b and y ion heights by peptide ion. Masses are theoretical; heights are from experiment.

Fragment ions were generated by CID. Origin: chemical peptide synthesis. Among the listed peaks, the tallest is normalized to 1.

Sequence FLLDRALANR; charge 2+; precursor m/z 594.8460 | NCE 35
```text
175.119: 0.062 <y1>
261.160: 0.090 <b2>
289.162: 0.024 <y2>
323.190: 0.005 <b5^2>
350.714: 1.000 <y6^2>
360.199: 0.085 <y3>
374.244: 0.015 <b3>
408.228: 0.059 <y7^2>
415.250: 0.010 <b7^2>
464.770: 0.056 <y8^2>
473.283: 0.111 <y4>
489.271: 0.024 <b4>
521.312: 0.068 <y9^2>
544.320: 0.213 <y5>
645.372: 0.083 <b5>
700.421: 0.021 <y6>
716.409: 0.033 <b6>
815.448: 0.012 <y7>
829.493: 0.116 <b7>
900.530: 0.114 <b8>
928.532: 0.022 <y8>
1014.573: 0.235 <b9>
1041.616: 0.015 <y9>
```

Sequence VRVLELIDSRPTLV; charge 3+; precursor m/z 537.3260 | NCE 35
```text
231.170: 0.012 <y2>
256.177: 0.001 <b2>
293.190: 0.001 <y5^2>
299.190: 0.003 <b5^2>
332.218: 0.001 <y3>
336.706: 0.002 <y6^2>
355.732: 0.040 <b6^2>
394.219: 0.022 <y7^2>
412.274: 0.144 <b7^2>
429.271: 0.262 <y4>
450.761: 0.045 <y8^2>
468.329: 0.007 <b4>
469.787: 0.055 <b8^2>
507.303: 0.013 <y9^2>
513.303: 0.029 <b9^2>
571.824: 0.002 <y10^2>
585.372: 0.018 <y5>
591.354: 0.488 <b10^2>
597.372: 0.021 <b5>
628.366: 0.001 <y11^2>
639.880: 0.005 <b11^2>
672.404: 0.048 <y6>
677.901: 0.001 <y12^2>
690.404: 0.111 <b12^2>
710.456: 0.133 <b6>
746.946: 1.000 <b13^2>
787.431: 0.210 <y7>
823.540: 0.017 <b7>
900.515: 0.008 <y8>
938.567: 0.004 <b8>
1013.599: 0.001 <y9>
```

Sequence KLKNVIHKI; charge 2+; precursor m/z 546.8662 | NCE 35
```text
242.186: 0.033 <b2>
260.197: 0.099 <y2>
305.208: 0.004 <y5^2>
362.229: 0.023 <y6^2>
370.281: 0.027 <b3>
397.256: 0.092 <y3>
417.271: 0.056 <b7^2>
481.319: 1.000 <b8^2>
482.819: 0.110 <y8^2>
484.324: 0.026 <b4>
510.340: 0.037 <y4>
583.393: 0.045 <b5>
609.408: 0.006 <y5>
696.477: 0.094 <b6>
723.451: 0.087 <y6>
833.536: 0.204 <b7>
851.546: 0.069 <y7>
961.631: 0.009 <b8>
964.630: 0.055 <y8>
```

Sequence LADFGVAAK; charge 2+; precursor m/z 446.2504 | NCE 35
```text
147.113: 0.015 <y1>
185.128: 0.247 <b2>
218.150: 0.024 <y2>
223.142: 0.001 <y5^2>
289.187: 0.067 <y3>
300.155: 0.119 <b3>
354.190: 0.010 <y7^2>
388.255: 0.020 <y4>
389.708: 0.006 <y8^2>
504.245: 0.011 <b5>
592.345: 0.155 <y6>
603.314: 0.034 <b6>
674.351: 0.017 <b7>
707.372: 1.000 <y7>
745.388: 0.026 <b8>
778.409: 0.173 <y8>
```

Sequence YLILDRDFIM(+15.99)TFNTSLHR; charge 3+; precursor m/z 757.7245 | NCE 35
```text
277.155: 0.112 <b2>
307.174: 0.007 <y5^2>
312.178: 0.036 <y2>
364.196: 0.016 <y6^2>
387.729: 0.016 <b6^2>
390.239: 0.067 <b3>
425.262: 0.055 <y3>
437.730: 0.050 <y7^2>
445.243: 0.026 <b7^2>
488.254: 0.073 <y8^2>
503.323: 0.041 <b4>
512.294: 0.156 <y4>
561.772: 0.136 <y9^2>
575.319: 0.054 <b9^2>
613.342: 0.218 <y5>
618.314: 0.125 <y10^2>
618.350: 0.125 <b5>
648.836: 0.100 <b10^2>
691.848: 0.151 <y11^2>
699.360: 0.174 <b11^2>
727.385: 0.625 <y6>
749.361: 0.450 <y12^2>
774.451: 0.057 <b6>
827.412: 0.182 <y13^2>
829.916: 0.026 <b13^2>
874.453: 0.230 <y7>
880.440: 0.096 <b14^2>
884.925: 0.158 <y14^2>
889.478: 0.099 <b7>
923.956: 0.051 <b15^2>
941.467: 0.563 <y15^2>
975.501: 0.229 <y8>
998.009: 1.000 <y16^2>
1036.546: 0.208 <b8>
1049.027: 0.115 <b17^2>
1054.552: 0.078 <y17^2>
1122.536: 0.133 <y9>
1149.630: 0.240 <b9>
1235.620: 0.004 <y10>
1296.666: 0.055 <b10>
1382.688: 0.014 <y11>
1397.713: 0.048 <b11>
1544.782: 0.019 <b12>
```

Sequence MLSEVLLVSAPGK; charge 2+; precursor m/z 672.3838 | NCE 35
```text
204.134: 0.025 <y2>
245.132: 0.073 <b2>
301.187: 0.697 <y3>
332.164: 0.040 <b3>
336.208: 0.009 <y7^2>
372.224: 1.000 <y4>
442.284: 0.015 <y9^2>
459.256: 0.716 <y5>
461.206: 0.042 <b4>
506.806: 0.014 <y10^2>
550.322: 0.043 <y11^2>
558.325: 0.546 <y6>
560.275: 0.214 <b5>
606.864: 0.048 <y12^2>
784.493: 0.399 <y8>
786.443: 0.317 <b7>
883.561: 0.133 <y9>
885.511: 0.494 <b8>
972.543: 0.834 <b9>
1012.604: 0.044 <y10>
1043.581: 0.145 <b10>
1099.636: 0.358 <y11>
1140.633: 0.015 <b11>
1197.655: 0.039 <b12>
1212.720: 0.014 <y12>
```

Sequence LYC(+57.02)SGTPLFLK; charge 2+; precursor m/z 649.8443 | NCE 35
```text
260.197: 0.051 <y2>
277.155: 0.188 <b2>
309.205: 0.001 <y5^2>
359.729: 0.001 <y6^2>
388.239: 0.009 <y7^2>
407.265: 0.101 <y3>
431.755: 0.007 <y8^2>
437.185: 0.310 <b3>
511.771: 1.000 <y9^2>
520.349: 0.012 <y4>
524.217: 0.065 <b4>
581.239: 0.058 <b5>
593.302: 0.181 <y10^2>
617.402: 0.347 <y5>
682.286: 0.098 <b6>
718.450: 0.123 <y6>
775.471: 0.316 <y7>
779.339: 0.004 <b7>
862.503: 0.653 <y8>
892.423: 0.049 <b8>
1022.534: 0.907 <y9>
1039.492: 0.069 <b9>
1152.576: 0.069 <b10>
1185.597: 0.014 <y10>
```

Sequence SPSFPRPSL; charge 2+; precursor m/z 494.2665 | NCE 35
```text
185.092: 0.122 <b2>
219.134: 0.025 <y2>
272.124: 0.031 <b3>
285.174: 0.106 <y5^2>
316.187: 0.042 <y3>
385.203: 0.027 <b7^2>
402.224: 0.093 <y7^2>
419.193: 0.245 <b4>
428.719: 0.304 <b8^2>
450.751: 0.250 <y8^2>
472.288: 0.173 <y4>
516.245: 0.011 <b5>
569.341: 1.000 <y5>
672.346: 0.047 <b6>
716.409: 0.141 <y6>
769.399: 0.024 <b7>
803.441: 0.236 <y7>
856.431: 0.036 <b8>
900.494: 0.009 <y8>
```

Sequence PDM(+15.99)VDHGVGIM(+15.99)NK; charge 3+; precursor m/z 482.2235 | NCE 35
```text
147.113: 0.016 <y1>
213.087: 0.135 <b2>
261.141: 0.051 <y4^2>
261.156: 0.051 <y2>
289.652: 0.015 <y5^2>
339.186: 0.024 <y6^2>
356.142: 0.569 <b6^2>
360.122: 0.110 <b3>
367.697: 0.030 <y7^2>
384.653: 0.857 <b7^2>
408.191: 0.101 <y3>
434.187: 0.491 <b8^2>
436.226: 0.342 <y8^2>
459.191: 0.075 <b4>
462.698: 0.128 <b9^2>
493.740: 0.104 <y9^2>
519.240: 0.048 <b10^2>
521.275: 0.074 <y4>
543.274: 0.164 <y10^2>
574.218: 0.233 <b5>
578.297: 0.973 <y5>
592.757: 0.140 <b11^2>
616.792: 0.643 <y11^2>
649.779: 0.130 <b12^2>
674.305: 1.000 <y12^2>
677.365: 0.235 <y6>
711.277: 0.081 <b6>
734.387: 0.520 <y7>
768.298: 0.072 <b7>
867.367: 0.034 <b8>
871.445: 0.023 <y8>
924.388: 0.018 <b9>
986.472: 0.006 <y9>
1037.472: 0.024 <b10>
1085.541: 0.002 <y10>
```

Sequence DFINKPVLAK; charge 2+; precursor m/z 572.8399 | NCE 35
```text
218.150: 0.116 <y2>
263.103: 0.396 <b2>
264.181: 0.041 <y5^2>
328.229: 0.006 <y6^2>
331.234: 0.122 <y3>
358.192: 0.216 <b6^2>
376.187: 0.182 <b3>
385.250: 0.130 <y7^2>
407.727: 0.013 <b7^2>
430.302: 0.021 <y4>
441.792: 0.661 <y8^2>
464.269: 0.007 <b8^2>
490.230: 0.075 <b4>
499.787: 0.015 <b9^2>
515.326: 1.000 <y9^2>
527.355: 0.578 <y5>
618.325: 0.019 <b5>
655.450: 0.335 <y6>
715.377: 0.006 <b6>
769.493: 0.967 <y7>
814.446: 0.101 <b7>
882.577: 0.312 <y8>
927.530: 0.170 <b8>
998.567: 0.197 <b9>
```

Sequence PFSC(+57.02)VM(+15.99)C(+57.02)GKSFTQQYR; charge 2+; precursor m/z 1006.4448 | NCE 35
```text
332.160: 0.032 <b3>
338.182: 0.039 <y2>
466.241: 0.079 <y3>
492.191: 0.064 <b4>
529.275: 0.008 <y8^2>
585.741: 0.010 <b10^2>
591.260: 0.082 <b5>
594.299: 0.122 <y4>
695.347: 0.189 <y5>
709.799: 0.013 <b12^2>
711.319: 0.036 <y11^2>
738.295: 0.048 <b6>
760.853: 0.036 <y12^2>
773.828: 0.005 <b13^2>
837.857: 0.013 <b14^2>
840.868: 0.122 <y13^2>
842.416: 0.218 <y6>
884.384: 0.393 <y14^2>
898.326: 0.041 <b7>
929.448: 1.000 <y7>
955.347: 0.028 <b8>
957.918: 0.139 <y15^2>
1057.542: 0.122 <y8>
1083.442: 0.287 <b9>
1114.564: 0.280 <y9>
1170.474: 0.065 <b10>
1274.595: 0.351 <y10>
1317.542: 0.079 <b11>
1418.590: 0.041 <b12>
1421.630: 0.250 <y11>
1520.698: 0.081 <y12>
1546.649: 0.049 <b13>
1674.707: 0.038 <b14>
1680.729: 0.007 <y13>
1767.761: 0.021 <y14>
1837.771: 0.073 <b15>
1914.830: 0.003 <y15>
```

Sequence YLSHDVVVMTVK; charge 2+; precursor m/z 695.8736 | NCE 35
```text
246.181: 0.025 <y2>
277.155: 0.039 <b2>
347.229: 0.043 <y3>
358.174: 0.003 <b6^2>
364.187: 0.017 <b3>
388.241: 0.009 <y7^2>
457.243: 0.010 <b8^2>
478.269: 0.107 <y4>
501.246: 0.056 <b4>
514.284: 0.326 <y9^2>
522.763: 0.022 <b9^2>
557.800: 1.000 <y10^2>
573.287: 0.035 <b10^2>
577.338: 0.114 <y5>
614.342: 0.135 <y11^2>
616.273: 0.144 <b5>
676.406: 0.178 <y6>
715.341: 0.088 <b6>
775.475: 0.193 <y7>
814.409: 0.123 <b7>
890.502: 0.435 <y8>
913.478: 0.146 <b8>
1027.560: 0.144 <y9>
1044.518: 0.084 <b9>
1114.593: 0.330 <y10>
1145.566: 0.066 <b10>
1227.677: 0.033 <y11>
1244.634: 0.049 <b11>
```

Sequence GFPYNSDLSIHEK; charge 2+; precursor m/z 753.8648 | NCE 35
```text
276.155: 0.006 <y2>
302.150: 0.003 <b3>
413.214: 0.025 <y3>
465.213: 0.003 <b4>
521.762: 0.006 <y9^2>
526.298: 0.013 <y4>
579.256: 0.006 <b5>
603.293: 0.007 <y10^2>
613.330: 0.031 <y5>
616.291: 0.001 <b11^2>
651.820: 1.000 <y11^2>
666.288: 0.004 <b6>
680.812: 0.002 <b12^2>
725.354: 0.009 <y12^2>
726.414: 0.034 <y6>
781.315: 0.005 <b7>
841.441: 0.020 <y7>
894.399: 0.009 <b8>
928.473: 0.044 <y8>
981.431: 0.004 <b9>
1042.516: 0.053 <y9>
1094.515: 0.009 <b10>
1205.580: 0.021 <y10>
1231.574: 0.014 <b11>
1302.632: 0.029 <y11>
1360.617: 0.007 <b12>
```

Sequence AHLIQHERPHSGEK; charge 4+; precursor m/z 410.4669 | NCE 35
```text
147.113: 0.065 <y1>
167.092: 0.004 <y3^2>
186.427: 0.001 <y5^3>
209.103: 0.446 <b2>
218.139: 0.001 <b4^2>
218.778: 0.001 <y6^3>
234.134: 0.001 <b6^3>
270.812: 0.006 <y7^3>
276.155: 0.008 <y2>
277.149: 0.002 <b7^3>
279.138: 0.007 <y5^2>
282.169: 0.011 <b5^2>
322.187: 0.131 <b3>
327.664: 0.030 <y6^2>
329.182: 0.017 <b8^3>
333.177: 0.026 <y3>
350.698: 0.056 <b6^2>
359.513: 0.156 <y9^3>
361.533: 0.005 <b9^3>
402.199: 1.000 <y10^3>
405.714: 0.001 <y7^2>
415.219: 0.012 <b7^2>
420.209: 0.065 <y4>
435.271: 0.069 <b4>
436.230: 0.052 <b11^3>
455.237: 0.070 <b12^3>
470.236: 0.314 <y8^2>
493.270: 0.113 <b8^2>
498.252: 0.839 <b13^3>
538.765: 0.271 <y9^2>
541.796: 0.011 <b9^2>
557.268: 0.011 <y5>
563.330: 0.057 <b5>
602.794: 0.279 <y10^2>
610.326: 0.058 <b10^2>
654.321: 0.026 <y6>
659.337: 0.073 <y11^2>
682.353: 0.013 <b12^2>
700.389: 0.003 <b6>
784.408: 0.001 <y13^2>
810.422: 0.005 <y7>
829.432: 0.003 <b7>
939.464: 0.003 <y8>
985.533: 0.001 <b8>
1076.523: 0.001 <y9>
```